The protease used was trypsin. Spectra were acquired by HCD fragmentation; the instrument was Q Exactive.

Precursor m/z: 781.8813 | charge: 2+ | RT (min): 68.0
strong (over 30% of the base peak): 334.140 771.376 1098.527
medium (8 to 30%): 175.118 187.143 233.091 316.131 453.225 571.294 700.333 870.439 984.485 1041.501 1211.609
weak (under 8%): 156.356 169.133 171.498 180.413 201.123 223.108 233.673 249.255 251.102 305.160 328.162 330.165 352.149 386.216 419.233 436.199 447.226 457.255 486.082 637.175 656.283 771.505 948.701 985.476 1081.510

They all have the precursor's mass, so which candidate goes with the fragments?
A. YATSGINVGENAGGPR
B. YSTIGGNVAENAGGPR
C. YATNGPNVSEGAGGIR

B: YSTIGGNVAENAGGPR.

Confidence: secure, 99%
Explained peaks:
y12	1098.527
y8	771.376
b3-H2O	334.140
y11	1041.501
y7	700.333
y6	571.294
y9	870.439
y1	175.118
y10	984.485
y13	1211.609
b2-H2O	233.091
b4-H2O	447.226
b3	352.149
y12-NH3	1081.510
internal GGNV	328.162
a2	223.108
y4	386.216
y5	457.255
b2	251.102